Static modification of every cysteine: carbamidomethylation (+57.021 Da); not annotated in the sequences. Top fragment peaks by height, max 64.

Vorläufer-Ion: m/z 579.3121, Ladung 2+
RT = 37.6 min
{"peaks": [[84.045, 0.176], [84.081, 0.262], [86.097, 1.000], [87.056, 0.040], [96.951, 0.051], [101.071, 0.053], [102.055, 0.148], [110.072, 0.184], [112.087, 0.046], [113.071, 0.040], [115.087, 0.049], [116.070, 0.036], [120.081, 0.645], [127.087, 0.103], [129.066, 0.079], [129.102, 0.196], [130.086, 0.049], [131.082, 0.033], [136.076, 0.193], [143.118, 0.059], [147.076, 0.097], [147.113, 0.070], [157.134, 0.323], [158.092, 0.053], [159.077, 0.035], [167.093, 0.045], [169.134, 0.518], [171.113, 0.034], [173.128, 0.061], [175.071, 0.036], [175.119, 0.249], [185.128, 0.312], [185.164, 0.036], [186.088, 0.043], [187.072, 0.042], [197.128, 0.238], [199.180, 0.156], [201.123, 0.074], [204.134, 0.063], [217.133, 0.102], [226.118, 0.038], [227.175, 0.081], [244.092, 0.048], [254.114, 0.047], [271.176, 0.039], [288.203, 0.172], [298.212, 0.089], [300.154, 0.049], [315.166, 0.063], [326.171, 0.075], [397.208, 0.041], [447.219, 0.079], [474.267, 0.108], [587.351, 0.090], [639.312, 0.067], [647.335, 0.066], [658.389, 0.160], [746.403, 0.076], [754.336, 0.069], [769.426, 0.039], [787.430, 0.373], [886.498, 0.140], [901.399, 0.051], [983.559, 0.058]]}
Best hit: SSPVEALGELR
Match confidence: very strong
PTMs: none
Chemical formula: C49H84N14O18
Calculated monoisotopic mass: 1156.6088 Da
Precursor error: +0.7 ppm
Backbone bonds with an ion: 8 of 10
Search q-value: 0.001
Measured neutral mass: 1156.610 Da
Stretches of unproven order: G8-E9
Ions assigned: imm(L/I) 86.097; y7 787.430; y1 175.119; imm(E-H2O) 84.045; y2 288.203; y6 658.389; imm(E) 102.055; y8 886.498; y4 474.267; a2 147.076; y5 587.351; int PVE 326.171; y9 983.559; y1-NH3 158.092; int VEA 300.154; b3-H2O 254.114; imm(R-NH3) 112.087; int PVEA 397.208; y7-H2O 769.426; y2-NH3 271.176; b2 175.071

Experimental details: Enzyme used for proteolysis: trypsin. Precursor fragmentation: HCD.